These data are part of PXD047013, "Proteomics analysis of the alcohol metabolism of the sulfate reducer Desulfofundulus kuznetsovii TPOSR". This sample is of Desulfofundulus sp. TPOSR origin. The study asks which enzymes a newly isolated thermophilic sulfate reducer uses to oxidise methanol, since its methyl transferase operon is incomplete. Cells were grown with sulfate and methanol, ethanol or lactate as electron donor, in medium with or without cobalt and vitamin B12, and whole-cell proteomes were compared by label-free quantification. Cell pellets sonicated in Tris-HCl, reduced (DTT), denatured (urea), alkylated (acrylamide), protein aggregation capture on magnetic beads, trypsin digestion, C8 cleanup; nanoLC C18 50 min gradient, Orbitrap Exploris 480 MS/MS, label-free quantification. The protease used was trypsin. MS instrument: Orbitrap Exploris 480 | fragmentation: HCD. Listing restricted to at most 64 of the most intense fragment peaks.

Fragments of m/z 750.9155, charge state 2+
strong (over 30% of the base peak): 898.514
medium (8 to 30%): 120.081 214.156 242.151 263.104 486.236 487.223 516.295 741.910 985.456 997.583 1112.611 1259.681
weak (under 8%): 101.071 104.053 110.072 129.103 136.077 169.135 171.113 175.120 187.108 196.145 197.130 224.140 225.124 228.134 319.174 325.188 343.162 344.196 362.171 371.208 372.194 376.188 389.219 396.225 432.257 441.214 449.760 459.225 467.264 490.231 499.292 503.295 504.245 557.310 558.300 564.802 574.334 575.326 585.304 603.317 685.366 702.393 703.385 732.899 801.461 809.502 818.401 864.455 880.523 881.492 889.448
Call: QLFDVPVQAAIGSR - 0.99
Molecular formula: C67H109N19O20; Theoretical neutral mass: 1499.8096 Da; Share of listed intensity explained: 84%; Protein: Elongation factor 4 (lepA, A0A1M6ABP5); Residues whose order the peaks leave open: Q1-L2, G12-S13
Ions assigned:
- a1, 101.071
- imm F, 120.081
- internal-VP-CO, 169.135
- internal-IG, 171.113
- y1, 175.120
- internal-VP, 197.130
- a2, 214.156
- b2-H2O, 224.140
- b2-NH3, 225.124
- internal-VQ, 228.134
- b2, 242.151
- internal-FD, 263.104
- y3, 319.174
- internal-PVQ, 325.188
- internal-FDV, 362.171
- b3-H2O, 371.208
- b3-NH3, 372.194
- internal-LFD, 376.188
- b3, 389.219
- internal-PVQA, 396.225
- y4, 432.257
- y9++, 449.760
- internal-FDVP, 459.225
- internal-PVQAA, 467.264
- b4-H2O, 486.236
- b4-NH3, 487.223
- y10++, 499.292
- y5, 503.295
- b4, 504.245
- y6-NH3, 557.310
- y6, 574.334
- b5-H2O, 585.304
- b5, 603.317
- y7-NH3, 685.366
- y7, 702.393
- parent-H2O++, 741.910
- y8, 801.461
- y9-NH3, 881.492
- y9, 898.514
- y10, 997.583
- y11, 1112.611
- y12, 1259.681